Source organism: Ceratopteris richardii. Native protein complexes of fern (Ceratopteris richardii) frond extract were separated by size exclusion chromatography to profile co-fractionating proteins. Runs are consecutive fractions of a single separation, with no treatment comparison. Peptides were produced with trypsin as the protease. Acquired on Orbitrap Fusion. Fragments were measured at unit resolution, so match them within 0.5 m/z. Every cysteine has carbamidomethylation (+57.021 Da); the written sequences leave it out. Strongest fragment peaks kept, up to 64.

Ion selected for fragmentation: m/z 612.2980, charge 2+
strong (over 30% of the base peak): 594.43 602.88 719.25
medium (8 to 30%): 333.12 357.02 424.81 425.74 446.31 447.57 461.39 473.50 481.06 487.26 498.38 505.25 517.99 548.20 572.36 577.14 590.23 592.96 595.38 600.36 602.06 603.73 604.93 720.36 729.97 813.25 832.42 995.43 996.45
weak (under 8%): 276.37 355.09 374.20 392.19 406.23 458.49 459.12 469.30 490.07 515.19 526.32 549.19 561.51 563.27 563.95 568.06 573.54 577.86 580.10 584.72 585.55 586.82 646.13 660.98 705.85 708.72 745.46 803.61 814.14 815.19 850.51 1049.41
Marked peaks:
| m/z | ion |
|---|---|
| 333.12 | y3 |
| 374.20 | b3-H2O |
| 392.19 | b3 |
| 487.26 | b4-H2O |
| 498.38 | y8++ |
| 505.25 | b4 |
| 590.23 | y5 |
| 602.88 | parent-H2O++ |
| 719.25 | y6 |
| 720.36 | y6 13C |
| 745.46 | b6-H2O |
| 832.42 | y7 |
| 995.43 | y8 |
| 996.45 | y8 13C |
| 1049.41 | b9 |
Proposed peptide: EVYLEEQGTR (prob. 99%)
Modified residues: none
Chemical formula: C52H82N14O20
Monoisotopic mass: 1222.5830 Da
Precursor mass error: -1.3 ppm
Intensity explained: 40%
Bond coverage: 6 of 9
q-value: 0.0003
Protein's organism: Ceratopteris richardii
Order not shown by the fragments: E1-V2, E6-Q7, G8-T9